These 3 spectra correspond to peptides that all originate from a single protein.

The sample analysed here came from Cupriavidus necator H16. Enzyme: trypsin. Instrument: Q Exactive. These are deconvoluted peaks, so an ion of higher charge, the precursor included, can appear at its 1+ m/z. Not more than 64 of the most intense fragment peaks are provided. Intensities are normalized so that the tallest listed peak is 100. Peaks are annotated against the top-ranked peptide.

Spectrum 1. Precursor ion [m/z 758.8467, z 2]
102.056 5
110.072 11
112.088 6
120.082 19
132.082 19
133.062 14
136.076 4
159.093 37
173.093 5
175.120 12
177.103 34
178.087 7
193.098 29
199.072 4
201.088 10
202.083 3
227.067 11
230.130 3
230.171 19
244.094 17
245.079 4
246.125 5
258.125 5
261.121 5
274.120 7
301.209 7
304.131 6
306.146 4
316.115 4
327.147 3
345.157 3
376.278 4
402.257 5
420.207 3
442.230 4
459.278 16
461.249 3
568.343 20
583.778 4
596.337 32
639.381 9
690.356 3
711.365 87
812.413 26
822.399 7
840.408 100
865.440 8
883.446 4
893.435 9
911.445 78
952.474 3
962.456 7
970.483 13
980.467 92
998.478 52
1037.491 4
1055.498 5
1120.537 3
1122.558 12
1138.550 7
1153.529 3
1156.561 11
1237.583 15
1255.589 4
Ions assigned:
y1 +N: 133.06
b1 +(+229.16)-A: 301.21
b2 +T: 402.26
b3 +G: 459.28
b4 +H: 596.34
b5 +D: 711.37
b6 +E: 840.41
b7 +A: 911.45
b8 +S: 998.48
b10 +WA: 1255.59
y2-H2O: 244.09
y2-NH3: 245.08
y3-NH3: 316.12
b6-H2O: 822.40
b7-H2O: 893.44
b8-H2O: 980.47
b9-H2O^2+: 583.78
b10-H2O: 1237.58
a4: 568.34
a6: 812.41
a7: 883.45
a8: 970.48
internal-EA-CO: 173.09
internal-EA: 201.09
internal-WA-CO: 230.13
internal-SW-CO: 246.13
internal-WA: 258.13
internal-SW: 274.12
internal-ASW-H2O: 327.15
internal-ASW: 345.16
immonium E: 102.06
immonium H: 110.07
immonium W: 159.09
whole tag: 230.17
Proposed peptide: (+229.16)-ATGHDEASWAEN [99%]

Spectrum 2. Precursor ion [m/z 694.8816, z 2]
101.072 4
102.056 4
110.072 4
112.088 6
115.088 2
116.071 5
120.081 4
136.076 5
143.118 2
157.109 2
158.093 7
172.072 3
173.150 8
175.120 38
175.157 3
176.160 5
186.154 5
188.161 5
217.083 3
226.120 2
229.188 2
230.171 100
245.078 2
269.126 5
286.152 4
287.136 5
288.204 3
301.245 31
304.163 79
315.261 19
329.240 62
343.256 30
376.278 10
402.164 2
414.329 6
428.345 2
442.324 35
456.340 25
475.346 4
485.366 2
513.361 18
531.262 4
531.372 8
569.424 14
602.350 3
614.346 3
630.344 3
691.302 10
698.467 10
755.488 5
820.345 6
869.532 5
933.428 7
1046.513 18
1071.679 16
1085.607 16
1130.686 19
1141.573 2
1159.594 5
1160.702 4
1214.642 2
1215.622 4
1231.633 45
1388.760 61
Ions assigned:
y1 +R: 175.12
y2 +E: 304.16
y6: 691.30
y7 +Q(+0.98): 820.35
y8 +I: 933.43
y9 +L: 1046.51
b1 +(+229.16)-I: 343.26
b2 +L: 456.34
b3 +I: 569.42
b4 +Q(+0.98): 698.47
b5 +G: 755.49
b6 +N: 869.53
b8 +TD: 1085.61
b9 +E: 1214.64
y1-H2O: 157.11
y1-NH3: 158.09
y2-H2O: 286.15
y2-NH3: 287.14
y3-NH3: 402.16
a1: 315.26
a2: 428.35
p: 1388.76
immonium E: 102.06
immonium R-NH3: 112.09
whole tag: 230.17
Proposed peptide: (+229.16)-ILIQ(+0.98)GNTDER [99%]

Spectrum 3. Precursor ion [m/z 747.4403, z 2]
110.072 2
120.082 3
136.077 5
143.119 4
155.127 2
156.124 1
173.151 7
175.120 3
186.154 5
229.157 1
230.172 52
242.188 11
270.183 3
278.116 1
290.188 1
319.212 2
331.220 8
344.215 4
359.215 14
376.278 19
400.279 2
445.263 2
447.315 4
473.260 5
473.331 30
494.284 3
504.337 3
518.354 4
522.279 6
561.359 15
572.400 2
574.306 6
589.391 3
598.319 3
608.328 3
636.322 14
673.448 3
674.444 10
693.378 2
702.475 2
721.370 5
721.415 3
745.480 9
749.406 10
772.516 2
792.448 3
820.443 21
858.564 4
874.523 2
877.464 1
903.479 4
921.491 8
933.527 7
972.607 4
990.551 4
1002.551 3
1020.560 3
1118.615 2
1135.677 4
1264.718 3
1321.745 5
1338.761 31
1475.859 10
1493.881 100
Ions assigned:
y1 +K(+229.16): 376.28
y2 +Q: 504.34
y3 +G: 561.36
y4 +L: 674.44
y5 +A: 745.48
y6 +L: 858.56
y7 +N: 972.61
y8 +Y: 1135.68
b1 +(+229.16)-E: 359.22
b2 +Y: 522.28
b3 +N: 636.32
b4 +L: 749.41
b5 +A: 820.44
b6 +L: 933.53
b7 +G: 990.55
b8 +Q: 1118.62
a1: 331.22
a2: 494.28
a3: 608.33
a4: 721.42
a5: 792.45
p: 1493.88
immonium Y: 136.08
whole tag: 230.17
Proposed peptide: (+229.16)-EYNLALGQK(+229.16) [99%]

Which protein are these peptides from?
Peptidoglycan-associated lipoprotein (opcL, Q0K7W6).

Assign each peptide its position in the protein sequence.
ILIQGNTDER (98-107), EYNLALGQK (111-119), ATGHDEASWAEN (150-161).

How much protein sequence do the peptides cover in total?
18% coverage, from 31 of 168 residues.